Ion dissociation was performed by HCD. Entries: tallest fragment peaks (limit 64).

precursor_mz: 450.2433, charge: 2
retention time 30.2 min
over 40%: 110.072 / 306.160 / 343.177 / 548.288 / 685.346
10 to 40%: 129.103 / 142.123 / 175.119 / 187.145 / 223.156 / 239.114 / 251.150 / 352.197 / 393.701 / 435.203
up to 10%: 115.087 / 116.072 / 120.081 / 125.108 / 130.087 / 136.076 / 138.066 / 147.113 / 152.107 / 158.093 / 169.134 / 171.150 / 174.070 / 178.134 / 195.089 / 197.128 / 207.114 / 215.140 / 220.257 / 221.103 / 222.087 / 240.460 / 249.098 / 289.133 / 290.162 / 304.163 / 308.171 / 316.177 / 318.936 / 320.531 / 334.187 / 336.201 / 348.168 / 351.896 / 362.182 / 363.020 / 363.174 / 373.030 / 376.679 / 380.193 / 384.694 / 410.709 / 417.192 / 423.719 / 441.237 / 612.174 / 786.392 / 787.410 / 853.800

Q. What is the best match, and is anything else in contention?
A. LTHLEMR
Match probability: 99%

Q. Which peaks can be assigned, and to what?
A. 110.072 = immonium H | 158.093 = y1-NH3 | 175.119 = y1 | 187.145 = a2 | 197.128 = b2-H2O | 215.140 = b2 | 221.103 = internal TH-H2O | 223.156 = internal HL-CO | 239.114 = internal TH | 251.150 = internal HL | 289.133 = y2-NH3 | 306.160 = y2 | 334.187 = b3-H2O | 343.177 = y5²⁺ | 352.197 = b3 | 362.182 = internal HLE-H2O | 380.193 = internal HLE | 384.694 = y6-H2O²⁺ | 393.701 = y6²⁺ | 417.192 = y3-H2O | 435.203 = y3 | 441.237 = parent-H2O²⁺ | 548.288 = y4 | 685.346 = y5 | 786.392 = y6

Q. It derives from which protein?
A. Metastasis-associated protein MTA2 (MTA2, O94776), residues 620 to 626.